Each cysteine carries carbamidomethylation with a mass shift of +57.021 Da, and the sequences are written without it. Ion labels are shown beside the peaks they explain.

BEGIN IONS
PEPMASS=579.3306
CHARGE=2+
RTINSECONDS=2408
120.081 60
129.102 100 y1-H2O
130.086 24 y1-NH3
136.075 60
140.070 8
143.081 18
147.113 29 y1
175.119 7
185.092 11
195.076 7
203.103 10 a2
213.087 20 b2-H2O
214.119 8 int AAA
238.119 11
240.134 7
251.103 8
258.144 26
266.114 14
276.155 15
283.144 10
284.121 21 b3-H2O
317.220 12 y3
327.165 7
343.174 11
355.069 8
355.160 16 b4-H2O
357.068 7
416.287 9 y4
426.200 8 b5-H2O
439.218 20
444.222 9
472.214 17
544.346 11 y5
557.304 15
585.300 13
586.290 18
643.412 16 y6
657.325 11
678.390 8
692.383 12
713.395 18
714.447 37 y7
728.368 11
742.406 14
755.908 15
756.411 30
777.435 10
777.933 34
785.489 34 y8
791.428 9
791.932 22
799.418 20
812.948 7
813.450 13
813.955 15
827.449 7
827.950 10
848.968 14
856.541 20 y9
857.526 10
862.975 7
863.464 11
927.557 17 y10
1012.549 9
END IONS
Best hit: ETAAAAVQVGLK (0.99)
Mods: none; Precursor error: +1.3 ppm; Intensity explained: 36%; Backbone bonds with an ion: 9 of 11; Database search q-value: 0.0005; Neutral mass: 1156.647 Da; Residues the ladder does not order: E1-T2, G10-L11

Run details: The digest was prepared with trypsin. The mass spectrometer was Q Exactive HF.